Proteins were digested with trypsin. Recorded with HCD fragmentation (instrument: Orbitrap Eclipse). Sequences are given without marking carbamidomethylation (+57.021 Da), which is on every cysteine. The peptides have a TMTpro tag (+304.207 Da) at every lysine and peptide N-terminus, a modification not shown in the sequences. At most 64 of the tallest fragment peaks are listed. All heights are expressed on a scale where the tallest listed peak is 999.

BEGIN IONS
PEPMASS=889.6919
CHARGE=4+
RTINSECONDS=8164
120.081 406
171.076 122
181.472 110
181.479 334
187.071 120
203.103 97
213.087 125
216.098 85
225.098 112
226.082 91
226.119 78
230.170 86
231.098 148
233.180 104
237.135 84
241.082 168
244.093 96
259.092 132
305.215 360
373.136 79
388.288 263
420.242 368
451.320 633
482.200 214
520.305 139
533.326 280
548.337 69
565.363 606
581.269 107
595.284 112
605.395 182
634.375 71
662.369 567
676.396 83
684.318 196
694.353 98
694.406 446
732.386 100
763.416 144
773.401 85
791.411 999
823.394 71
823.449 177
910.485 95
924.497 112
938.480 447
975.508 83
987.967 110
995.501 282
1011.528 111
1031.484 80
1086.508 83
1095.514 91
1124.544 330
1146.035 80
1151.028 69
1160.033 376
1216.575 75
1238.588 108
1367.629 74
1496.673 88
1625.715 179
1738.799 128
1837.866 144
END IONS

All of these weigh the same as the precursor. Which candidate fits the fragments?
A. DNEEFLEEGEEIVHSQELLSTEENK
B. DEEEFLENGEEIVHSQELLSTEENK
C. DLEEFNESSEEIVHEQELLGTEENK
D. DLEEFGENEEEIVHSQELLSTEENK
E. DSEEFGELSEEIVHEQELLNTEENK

Option D: DLEEFGENEEEIVHSQELLSTEENK.

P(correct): 99%
Peaks accounted for: 120.08: imm. F; 187.07: int(GE); 203.10: int(TE-CO); 213.09: int(TE-H2O); 216.10: int(SQ); 225.10: int(HS); 226.08: int(EN-H2O); 231.10: int(TE); 237.14: int(VH); 241.08: int(EE-H2O); 244.09: int(EN); 259.09: int(EE); 305.22: tag ion; 373.14: int(ENE); 420.24: b1; 451.32: y1; 482.20: int(HSQE); 533.33: b2; 548.34: y2-NH3; 565.36: y2; 634.38: a3; 662.37: b3; 676.40: y3-H2O; 694.41: y3; 763.42: a4; 773.40: y17+++; 791.41: b4; 823.45: y4; 910.49: a5; 924.50: y5; 938.48: b5; 987.97: b14++; 995.50: b6; 1011.53: y6; 1031.48: b15++; 1086.51: b16-H2O++; 1095.51: b16++; 1124.54: b7; 1151.03: b17-H2O++; 1160.03: b17++; 1216.58: b18++; 1238.59: b8; 1367.63: b9; 1496.67: b10; 1625.72: b11; 1738.80: b12; 1837.87: b13